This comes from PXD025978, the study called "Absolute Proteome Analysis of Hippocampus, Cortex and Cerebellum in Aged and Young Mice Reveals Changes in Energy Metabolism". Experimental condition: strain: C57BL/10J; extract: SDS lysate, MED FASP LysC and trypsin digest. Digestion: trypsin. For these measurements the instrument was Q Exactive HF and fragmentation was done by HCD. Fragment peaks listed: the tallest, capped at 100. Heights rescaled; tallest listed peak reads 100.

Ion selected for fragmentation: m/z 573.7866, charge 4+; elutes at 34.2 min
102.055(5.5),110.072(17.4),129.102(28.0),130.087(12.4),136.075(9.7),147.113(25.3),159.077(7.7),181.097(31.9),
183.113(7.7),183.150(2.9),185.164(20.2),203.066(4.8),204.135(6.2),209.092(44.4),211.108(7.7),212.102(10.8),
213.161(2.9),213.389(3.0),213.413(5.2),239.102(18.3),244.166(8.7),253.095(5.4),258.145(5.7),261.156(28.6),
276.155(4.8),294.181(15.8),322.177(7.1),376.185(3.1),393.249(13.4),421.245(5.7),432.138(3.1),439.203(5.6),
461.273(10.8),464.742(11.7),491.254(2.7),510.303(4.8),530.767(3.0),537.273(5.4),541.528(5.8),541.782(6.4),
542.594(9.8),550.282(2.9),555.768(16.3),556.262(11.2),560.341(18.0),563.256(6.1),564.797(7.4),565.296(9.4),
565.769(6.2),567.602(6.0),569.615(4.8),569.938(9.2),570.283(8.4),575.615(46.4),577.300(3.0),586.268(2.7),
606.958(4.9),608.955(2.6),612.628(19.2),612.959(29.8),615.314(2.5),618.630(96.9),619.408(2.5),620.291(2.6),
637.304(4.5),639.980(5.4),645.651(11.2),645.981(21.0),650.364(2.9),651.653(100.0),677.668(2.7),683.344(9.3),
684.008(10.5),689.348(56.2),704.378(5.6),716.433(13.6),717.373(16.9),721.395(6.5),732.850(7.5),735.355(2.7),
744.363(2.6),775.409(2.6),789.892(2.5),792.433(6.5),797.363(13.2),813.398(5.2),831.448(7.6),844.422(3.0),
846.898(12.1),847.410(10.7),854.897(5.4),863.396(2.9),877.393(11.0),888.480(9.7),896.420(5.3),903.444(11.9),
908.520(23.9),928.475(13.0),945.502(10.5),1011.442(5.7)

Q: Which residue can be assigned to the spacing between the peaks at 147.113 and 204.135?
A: It works out to 57.022, which fits glycine (G) (residue mass 57.021).

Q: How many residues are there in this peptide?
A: It has 20 residues.

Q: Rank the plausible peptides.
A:
1) EPIVEVRTEEERTPNHDGGK, 99%

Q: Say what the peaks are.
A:
- a1, 102.055
- H immonium, 110.072
- y1-H2O, 129.102
- y1-NH3, 130.087
- y1, 147.113
- internal-IV-CO, 185.164
- y2, 204.135
- b2-H2O, 209.092
- internal-PN, 212.102
- internal-IV, 213.161
- internal-HD, 253.095
- y3, 261.156
- b3-H2O, 322.177
- y4, 376.185
- b4-H2O, 421.245
- y9 2+, 491.254
- y19 4+, 541.528
- y19 4+ iso1, 541.782
- y14 3+, 542.594
- b5-H2O, 550.282
- y10 2+, 555.768
- y15 3+, 575.615
- y16 3+, 618.630
- y11 2+, 620.291
- y17 3+, 651.653
- y18 3+, 689.348